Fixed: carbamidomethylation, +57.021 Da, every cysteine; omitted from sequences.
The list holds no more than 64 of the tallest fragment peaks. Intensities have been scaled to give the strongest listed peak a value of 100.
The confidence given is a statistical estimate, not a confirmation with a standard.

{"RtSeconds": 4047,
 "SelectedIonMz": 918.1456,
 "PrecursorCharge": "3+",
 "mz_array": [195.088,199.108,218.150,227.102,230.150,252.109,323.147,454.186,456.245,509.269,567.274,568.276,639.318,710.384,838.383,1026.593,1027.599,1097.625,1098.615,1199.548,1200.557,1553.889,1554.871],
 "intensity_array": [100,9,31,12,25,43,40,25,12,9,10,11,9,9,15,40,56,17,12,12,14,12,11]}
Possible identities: {"GHGAMIAAEFVDPETKAPNAALTAAVAK isolated at M+1": "strong, 90%"}
Explained intensity: 88%; Precursor neutral mass: 2751.415 Da (M+1 peak)
Fragment ions:
195.088	b2
1027.599	y11 M+1
252.109	b3
323.147	b4
1026.593	y11
218.150	y2
230.150	y5++
454.186	b5
1097.625	y12
838.383	b9
1200.557	b12 M+1
227.102	PE internal
1199.548	b12
456.245	PETK internal
568.276	b6 M+1
567.274	b6
199.108	PE-CO internal

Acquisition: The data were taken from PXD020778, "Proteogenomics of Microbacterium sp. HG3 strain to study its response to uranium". Organism of origin: Microbacterium sp. Experimental condition: strain: HG3. The digesting enzyme was trypsin. Data acquired on Q Exactive HF.